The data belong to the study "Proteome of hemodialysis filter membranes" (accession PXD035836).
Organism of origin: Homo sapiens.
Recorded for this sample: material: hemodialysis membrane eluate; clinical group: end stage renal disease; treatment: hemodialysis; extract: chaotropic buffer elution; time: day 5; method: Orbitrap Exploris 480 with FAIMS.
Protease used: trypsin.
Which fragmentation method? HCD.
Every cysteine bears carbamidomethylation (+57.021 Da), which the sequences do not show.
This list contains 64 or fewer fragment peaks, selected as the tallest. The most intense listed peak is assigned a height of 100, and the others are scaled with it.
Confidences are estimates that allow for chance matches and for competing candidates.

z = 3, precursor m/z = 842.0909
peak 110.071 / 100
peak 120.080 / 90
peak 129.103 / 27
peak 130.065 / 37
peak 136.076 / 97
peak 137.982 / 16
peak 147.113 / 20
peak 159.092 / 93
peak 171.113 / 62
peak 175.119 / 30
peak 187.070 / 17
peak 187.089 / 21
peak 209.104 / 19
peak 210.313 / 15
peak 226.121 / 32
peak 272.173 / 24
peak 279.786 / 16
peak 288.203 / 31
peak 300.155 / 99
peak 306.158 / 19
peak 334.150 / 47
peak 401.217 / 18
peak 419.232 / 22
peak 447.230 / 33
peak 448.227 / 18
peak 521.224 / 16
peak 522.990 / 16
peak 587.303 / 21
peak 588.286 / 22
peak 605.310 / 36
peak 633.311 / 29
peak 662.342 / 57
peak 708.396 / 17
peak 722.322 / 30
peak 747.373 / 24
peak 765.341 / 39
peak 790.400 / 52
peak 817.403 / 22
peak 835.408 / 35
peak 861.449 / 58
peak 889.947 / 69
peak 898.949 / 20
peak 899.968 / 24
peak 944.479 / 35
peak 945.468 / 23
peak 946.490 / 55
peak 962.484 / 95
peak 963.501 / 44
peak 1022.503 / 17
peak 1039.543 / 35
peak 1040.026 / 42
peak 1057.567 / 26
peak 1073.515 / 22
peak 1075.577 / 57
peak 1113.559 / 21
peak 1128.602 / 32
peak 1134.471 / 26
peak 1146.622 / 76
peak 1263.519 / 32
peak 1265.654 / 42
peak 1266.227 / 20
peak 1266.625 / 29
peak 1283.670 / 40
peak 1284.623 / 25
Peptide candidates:
* LGEFWLGND[Dehydrated]NIHALTAQGTSELR (confidence 0.80)
* something else (confidence 0.20)
Identified fragments: 175.119 = y1, 288.203 = y2, 662.342 = y6, 790.400 = y7, 861.449 = y8, 962.484 = y9, 1075.577 = y10, 1146.622 = y11, 1283.670 = y12, 889.947 = y17++, 946.490 = y18++, 1039.543 = y19++, 171.113 = b2, 300.155 = b3, 447.230 = b4, 633.311 = b5, 944.479 = y9-H2O, 945.468 = y9-NH3, 1057.567 = y10-H2O, 1128.602 = y11-H2O, 1265.654 = y12-H2O, 1266.625 = y12-NH3, 419.232 = a4, 605.310 = a5, 187.070 = GE internal, 209.104 = HA internal, 110.071 = immonium H, 120.080 = immonium F, 159.092 = immonium W